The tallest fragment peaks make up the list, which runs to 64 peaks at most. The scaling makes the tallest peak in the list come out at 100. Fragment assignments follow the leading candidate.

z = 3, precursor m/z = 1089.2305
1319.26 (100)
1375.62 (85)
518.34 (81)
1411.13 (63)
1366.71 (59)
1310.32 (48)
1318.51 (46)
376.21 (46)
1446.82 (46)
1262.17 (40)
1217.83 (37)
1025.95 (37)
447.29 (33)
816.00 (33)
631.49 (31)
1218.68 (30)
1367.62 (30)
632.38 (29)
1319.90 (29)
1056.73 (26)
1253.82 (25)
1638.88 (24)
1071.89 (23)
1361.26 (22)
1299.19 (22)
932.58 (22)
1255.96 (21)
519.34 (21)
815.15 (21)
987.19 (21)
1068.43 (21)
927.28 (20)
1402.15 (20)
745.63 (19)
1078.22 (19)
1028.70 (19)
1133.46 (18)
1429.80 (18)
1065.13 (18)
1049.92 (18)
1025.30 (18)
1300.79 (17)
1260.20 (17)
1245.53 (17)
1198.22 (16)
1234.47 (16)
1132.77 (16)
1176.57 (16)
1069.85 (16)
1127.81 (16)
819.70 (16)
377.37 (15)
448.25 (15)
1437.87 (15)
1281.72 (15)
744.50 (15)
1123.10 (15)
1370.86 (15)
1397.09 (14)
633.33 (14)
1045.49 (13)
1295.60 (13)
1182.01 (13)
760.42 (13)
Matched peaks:
376.21,y1
377.37,y1 M+1
447.29,y2
518.34,y3
519.34,y3 M+1
631.49,y4
744.50,y5
815.15,y12(2+)
819.70,b12(2+)
1025.30,b15(2+)
1068.43,b16(2+)
1133.46,b17(2+)
1217.83,y9
1218.68,y9 M+1
1318.51,b20(2+)
Potential peptides: {"VELFFK[TMT6plex]DDANNDPQWSEEQLIAAK[TMT6plex]": "90%"}
PTMs: a TMT 6/10/11-plex tag on K6 and a TMT 6/10/11-plex tag on K24
Molecular formula: C142[13C]8H227N33[15N]2O46
Calculated mass: 3264.6709 Da
Precursor mass error: -0.4 ppm
Backbone bonds with an ion: 9 of 23
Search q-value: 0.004
Protein: Bifunctional phosphoribosylaminoimidazole carboxylase/phosphoribosylaminoimidazole succinocarboxamide synthetase (PAICS, P22234)
Taxon: Homo sapiens
Measured neutral mass: 3264.670 Da
Order taken from the database: V1-D12, P13-W15, E18-Q19

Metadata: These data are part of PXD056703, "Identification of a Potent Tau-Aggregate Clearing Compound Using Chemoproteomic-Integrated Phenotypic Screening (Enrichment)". The specimen is from Homo sapiens. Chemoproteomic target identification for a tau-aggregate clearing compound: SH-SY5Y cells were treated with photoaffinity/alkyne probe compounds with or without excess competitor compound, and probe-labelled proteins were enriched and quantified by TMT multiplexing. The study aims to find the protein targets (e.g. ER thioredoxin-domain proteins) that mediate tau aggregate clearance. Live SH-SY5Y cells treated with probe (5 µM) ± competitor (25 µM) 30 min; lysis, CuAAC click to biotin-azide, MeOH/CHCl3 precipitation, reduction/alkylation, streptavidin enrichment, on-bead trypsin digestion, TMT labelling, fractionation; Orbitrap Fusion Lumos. Conditions of this sample: strain: SH-SY5Y; material: cell lysate; extract: streptavidin enrichment of probe-labelled proteins. Protein digestion was performed with trypsin. Fragmentation: CID; instrument: Orbitrap Fusion Lumos. Low-resolution MS/MS; allow 0.5 m/z on fragment masses.